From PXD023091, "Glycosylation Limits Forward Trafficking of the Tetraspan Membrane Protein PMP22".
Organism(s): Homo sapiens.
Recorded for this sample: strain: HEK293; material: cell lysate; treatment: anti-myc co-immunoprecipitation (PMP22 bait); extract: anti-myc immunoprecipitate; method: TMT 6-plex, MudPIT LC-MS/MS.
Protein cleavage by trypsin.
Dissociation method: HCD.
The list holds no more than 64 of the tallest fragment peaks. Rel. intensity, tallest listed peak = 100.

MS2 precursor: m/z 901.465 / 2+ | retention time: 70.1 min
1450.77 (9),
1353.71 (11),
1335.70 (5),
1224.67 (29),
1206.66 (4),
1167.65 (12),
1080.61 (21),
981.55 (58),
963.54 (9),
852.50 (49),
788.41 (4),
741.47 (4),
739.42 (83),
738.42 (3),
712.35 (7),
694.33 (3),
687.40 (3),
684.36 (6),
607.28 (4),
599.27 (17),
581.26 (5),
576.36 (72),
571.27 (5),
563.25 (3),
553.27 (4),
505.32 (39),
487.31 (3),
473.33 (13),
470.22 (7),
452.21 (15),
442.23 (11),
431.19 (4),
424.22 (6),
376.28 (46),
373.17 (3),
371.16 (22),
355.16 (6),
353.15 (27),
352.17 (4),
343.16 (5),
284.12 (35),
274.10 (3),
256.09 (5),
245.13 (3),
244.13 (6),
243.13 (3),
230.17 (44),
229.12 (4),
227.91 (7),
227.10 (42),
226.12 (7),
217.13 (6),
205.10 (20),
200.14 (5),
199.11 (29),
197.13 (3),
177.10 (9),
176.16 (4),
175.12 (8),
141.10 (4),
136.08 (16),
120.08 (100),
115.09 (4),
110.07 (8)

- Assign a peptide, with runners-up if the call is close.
  - FGFPEGSVELYAEK[TMT6plex] 99%

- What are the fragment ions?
  F immonium (120.08); Y immonium (136.08); a2+ (177.10); internal PE-CO (199.11); b2+ (205.10); internal FP-CO (217.13); internal GSV-H2O (226.12); internal PE (227.10); internal VE (229.12); intact tag (230.17); internal EL (243.13); internal GSV (244.13); internal FP (245.13); internal EGS-H2O (256.09); internal EGS (274.10); internal PEG (284.12); b3+ (352.17); internal PEGS (371.16); internal EGSV (373.17); y1+ (376.28); internal GFPE (431.19); internal PEGSV (470.22); y2-H2O+ (487.31); y2+ (505.32); y3+ (576.36); internal PEGSVE (599.27); y4+ (739.42); y5+ (852.50); y6-H2O+ (963.54); y6+ (981.55); y7+ (1080.61); y8+ (1167.65); y9-H2O+ (1206.66); y9+ (1224.67); y10-H2O+ (1335.70); y10+ (1353.71); y11+ (1450.77)